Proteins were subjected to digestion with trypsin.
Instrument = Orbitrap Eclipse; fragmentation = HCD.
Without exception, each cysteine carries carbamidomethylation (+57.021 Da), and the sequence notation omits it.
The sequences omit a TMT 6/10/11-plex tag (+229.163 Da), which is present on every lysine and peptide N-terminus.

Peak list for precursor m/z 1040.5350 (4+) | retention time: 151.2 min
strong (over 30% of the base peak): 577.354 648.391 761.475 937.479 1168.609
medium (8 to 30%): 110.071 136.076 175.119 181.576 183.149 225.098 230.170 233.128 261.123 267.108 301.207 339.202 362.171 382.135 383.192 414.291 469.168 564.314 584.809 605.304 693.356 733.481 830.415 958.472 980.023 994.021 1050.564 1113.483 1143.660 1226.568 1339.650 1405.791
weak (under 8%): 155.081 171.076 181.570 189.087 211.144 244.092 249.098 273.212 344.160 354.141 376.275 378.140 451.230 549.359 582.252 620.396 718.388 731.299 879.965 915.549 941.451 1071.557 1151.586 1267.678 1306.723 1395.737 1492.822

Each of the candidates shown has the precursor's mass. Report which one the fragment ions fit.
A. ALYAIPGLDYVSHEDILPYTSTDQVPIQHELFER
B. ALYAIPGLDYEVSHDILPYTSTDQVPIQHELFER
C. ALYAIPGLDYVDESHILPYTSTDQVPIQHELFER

Option A, ALYAIPGLDYVSHEDILPYTSTDQVPIQHELFER.

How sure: confident, 99%
Fragment annotation:
mz,ion
110.071,Imm-H
136.076,Imm-Y
155.081,internal PG
171.076,internal TS-H2O
175.119,y1
183.149,internal IP-CO
189.087,internal TS
211.144,internal IP
225.098,internal SH
230.170,whole tag
233.128,internal PY-CO
244.092,internal DQ
249.098,internal HE-H2O
261.123,internal PY
267.108,internal HE
273.212,a1
301.207,b1
339.202,internal PIQ
344.160,internal PYT-H2O
354.141,internal SHE
362.171,internal PYT
382.135,internal HED
383.192,internal PGLD
414.291,b2
451.230,y3
469.168,internal SHED
549.359,a3
564.314,y4
577.354,b3
584.809,y9²⁺
605.304,internal PIQHE
620.396,a4
648.391,b4
693.356,y5
718.388,internal PIQHEL
733.481,a5
761.475,b5
830.415,y6
879.965,b14²⁺
915.549,b7
937.479,b15²⁺
941.451,y7-NH3
958.472,y7
994.021,b16²⁺
1050.564,b17²⁺
1071.557,y8
1143.660,b9
1151.586,y9-NH3
1168.609,y9
1267.678,y10
1306.723,b10
1395.737,y11
1405.791,b11
1492.822,b12